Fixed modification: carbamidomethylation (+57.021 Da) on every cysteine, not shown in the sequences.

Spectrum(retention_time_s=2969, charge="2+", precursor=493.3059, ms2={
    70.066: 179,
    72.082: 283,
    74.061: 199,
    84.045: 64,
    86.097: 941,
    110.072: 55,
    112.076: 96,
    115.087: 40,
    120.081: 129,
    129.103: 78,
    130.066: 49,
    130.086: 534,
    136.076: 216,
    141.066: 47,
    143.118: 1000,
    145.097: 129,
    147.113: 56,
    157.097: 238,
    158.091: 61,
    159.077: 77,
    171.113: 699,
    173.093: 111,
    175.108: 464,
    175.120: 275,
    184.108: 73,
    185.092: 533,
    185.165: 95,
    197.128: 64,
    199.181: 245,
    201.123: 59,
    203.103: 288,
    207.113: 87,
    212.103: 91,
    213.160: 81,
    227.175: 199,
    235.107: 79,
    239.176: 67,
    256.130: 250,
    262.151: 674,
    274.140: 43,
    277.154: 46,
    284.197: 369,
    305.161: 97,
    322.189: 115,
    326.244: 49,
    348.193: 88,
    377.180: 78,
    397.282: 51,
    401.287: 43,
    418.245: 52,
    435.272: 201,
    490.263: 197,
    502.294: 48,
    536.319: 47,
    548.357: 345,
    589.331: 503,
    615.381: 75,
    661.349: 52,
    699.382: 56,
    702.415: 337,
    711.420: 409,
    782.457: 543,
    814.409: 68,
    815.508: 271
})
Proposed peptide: AVLLVLDSR
Assignment confidence: 0.99
Precursor mass error: +0.5 ppm; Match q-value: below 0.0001; Protein's organism: Frankia alni
Assignments: imm V (72.082), imm L/I (86.097), a2 (143.118), y1-NH3 (158.091), b2 (171.113), y1 (175.120), internal-VL-CO (185.165), internal-LL-CO (199.181), internal-VL (213.160), internal-LL (227.175), y2 (262.151), b3 (284.197), internal-VLL (326.244), y3 (377.180), b4 (397.282), y4 (490.263), y5 (589.331), y6 (702.415)
Probably mixed in: TTAYLLFR/2 at m/z 492.78, with b2 (203.103), b3 (274.140), y2 (322.189), y3 (435.272), y4 (548.357), y5 (711.420), y6 (782.457)

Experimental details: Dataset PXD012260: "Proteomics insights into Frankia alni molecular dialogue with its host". Taxonomy: Frankia alni ACN14a. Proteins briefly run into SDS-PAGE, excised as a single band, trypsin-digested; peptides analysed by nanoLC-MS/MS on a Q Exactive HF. Sample details: strain: ACN14a. Digestion protease: trypsin.